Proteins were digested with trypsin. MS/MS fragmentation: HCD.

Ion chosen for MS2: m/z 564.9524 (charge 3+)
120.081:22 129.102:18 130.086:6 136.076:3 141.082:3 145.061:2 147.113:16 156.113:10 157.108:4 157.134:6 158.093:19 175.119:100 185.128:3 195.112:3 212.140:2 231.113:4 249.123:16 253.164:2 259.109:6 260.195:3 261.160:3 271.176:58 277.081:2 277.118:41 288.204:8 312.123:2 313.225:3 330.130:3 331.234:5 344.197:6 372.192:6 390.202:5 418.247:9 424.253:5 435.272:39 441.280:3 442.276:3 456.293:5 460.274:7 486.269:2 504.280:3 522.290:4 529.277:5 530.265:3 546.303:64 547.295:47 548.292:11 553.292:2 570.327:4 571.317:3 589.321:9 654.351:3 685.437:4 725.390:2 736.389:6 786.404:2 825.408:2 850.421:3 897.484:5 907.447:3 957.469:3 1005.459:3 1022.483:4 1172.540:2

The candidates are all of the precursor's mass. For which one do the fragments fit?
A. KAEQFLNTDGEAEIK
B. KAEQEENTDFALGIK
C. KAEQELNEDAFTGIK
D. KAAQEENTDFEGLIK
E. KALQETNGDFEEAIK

Best fit: E
The counts of b and y ions that match are 4 for A, 2 for B, 2 for C, 3 for D and 11 for E.

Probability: 99%
Fragment matches:
120.081: imm. F
129.102: y1-18
147.113: y1
589.321: y5
460.274: y4
130.086: y1-17
736.389: y6
331.234: y3
424.253: b4-17
1022.483: y9
570.327: b5
654.351: b6-17
260.195: y2
313.225: b3
1005.459: y9-17
571.317: y5-18
441.280: b4
957.469: b9
825.408: b8-17
553.292: b5-17
212.140: b4-18(2+)